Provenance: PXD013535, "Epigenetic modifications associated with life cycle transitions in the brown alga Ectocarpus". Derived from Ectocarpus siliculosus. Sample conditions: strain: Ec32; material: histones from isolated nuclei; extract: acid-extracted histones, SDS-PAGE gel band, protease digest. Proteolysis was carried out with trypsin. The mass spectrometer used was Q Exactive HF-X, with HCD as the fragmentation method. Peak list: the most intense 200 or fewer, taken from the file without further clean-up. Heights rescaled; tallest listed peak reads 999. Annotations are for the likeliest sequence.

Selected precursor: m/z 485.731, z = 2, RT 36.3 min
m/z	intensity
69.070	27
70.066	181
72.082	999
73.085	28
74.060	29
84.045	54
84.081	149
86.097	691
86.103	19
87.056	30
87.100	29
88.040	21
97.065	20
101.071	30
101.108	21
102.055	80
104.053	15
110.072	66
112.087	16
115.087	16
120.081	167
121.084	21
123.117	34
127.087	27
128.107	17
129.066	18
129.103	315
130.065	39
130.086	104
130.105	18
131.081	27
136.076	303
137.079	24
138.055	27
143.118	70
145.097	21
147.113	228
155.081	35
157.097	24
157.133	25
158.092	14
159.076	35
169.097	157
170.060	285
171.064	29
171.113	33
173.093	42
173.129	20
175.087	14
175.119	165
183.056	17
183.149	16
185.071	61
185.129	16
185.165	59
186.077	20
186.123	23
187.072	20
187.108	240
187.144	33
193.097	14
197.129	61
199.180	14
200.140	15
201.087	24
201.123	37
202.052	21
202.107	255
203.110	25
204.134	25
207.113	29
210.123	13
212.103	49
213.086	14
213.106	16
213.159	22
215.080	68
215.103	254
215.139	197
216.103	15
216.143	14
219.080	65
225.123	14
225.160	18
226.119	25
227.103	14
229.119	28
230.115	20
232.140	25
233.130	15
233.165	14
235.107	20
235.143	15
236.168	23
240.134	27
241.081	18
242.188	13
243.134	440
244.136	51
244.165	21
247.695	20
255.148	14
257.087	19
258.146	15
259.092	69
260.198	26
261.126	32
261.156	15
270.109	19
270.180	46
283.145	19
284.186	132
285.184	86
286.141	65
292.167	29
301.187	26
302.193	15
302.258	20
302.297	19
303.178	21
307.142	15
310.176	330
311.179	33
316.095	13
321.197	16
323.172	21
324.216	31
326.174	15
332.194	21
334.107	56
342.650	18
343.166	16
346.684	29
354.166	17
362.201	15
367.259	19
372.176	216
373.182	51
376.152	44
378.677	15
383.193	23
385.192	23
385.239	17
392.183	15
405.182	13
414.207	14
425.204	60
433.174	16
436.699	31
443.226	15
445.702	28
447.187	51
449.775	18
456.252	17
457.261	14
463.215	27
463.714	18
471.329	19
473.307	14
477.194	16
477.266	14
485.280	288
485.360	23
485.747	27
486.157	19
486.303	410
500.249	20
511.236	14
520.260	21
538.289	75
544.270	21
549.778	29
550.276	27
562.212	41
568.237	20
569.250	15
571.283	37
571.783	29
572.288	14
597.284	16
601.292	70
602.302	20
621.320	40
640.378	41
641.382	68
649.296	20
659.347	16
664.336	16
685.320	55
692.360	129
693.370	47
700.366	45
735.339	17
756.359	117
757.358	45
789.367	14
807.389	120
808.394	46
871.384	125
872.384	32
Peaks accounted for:
| m/z | ion |
|---|---|
| 72.08 | Imm-V |
| 73.09 | Imm-V+i |
| 84.08 | Imm-K-NH3 |
| 86.10 | Imm-L/I |
| 87.10 | Imm-L/I+i |
| 88.04 | Imm-D |
| 101.11 | Imm-K |
| 104.05 | Imm-M |
| 129.10 | y1-H2O |
| 130.09 | y1-NH3 |
| 130.11 | y1-H2O+i |
| 136.08 | Imm-Y |
| 137.08 | Imm-Y+i |
| 147.11 | y1 |
| 187.11 | a2 |
| 215.10 | b2 |
| 258.15 | a3 |
| 286.14 | b3 |
| 292.17 | y2-H2O |
| 310.18 | y2 |
| 311.18 | y2+i |
| 334.11 | DAM(+15.99) internal |
| 343.17 | y5^2 |
| 376.15 | M(+15.99)LD internal |
| 392.18 | LDY internal |
| 405.18 | a4 |
| 425.20 | y3 |
| 433.17 | b4 |
| 447.19 | DAM(+15.99)L internal |
| 538.29 | y4 |
| 597.28 | b6-CH4SO |
| 621.32 | y5-CH4SO |
| 685.32 | y5 |
| 692.36 | y6-CH4SO |
| 756.36 | y6 |
| 757.36 | y6+i |
| 807.39 | y7-CH4SO |
| 808.39 | y7-CH4SO+i |
| 871.38 | y7 |
| 872.38 | y7+i |
Possible peptides:
1) VDAM(+15.99)LDYK (confidence 99%)
Formula: C42H67N9O15S
Theoretical neutral mass: 969.4477 Da
Explained intensity: 42%
Organism: Ectocarpus siliculosus
Measured neutral mass: 969.447 Da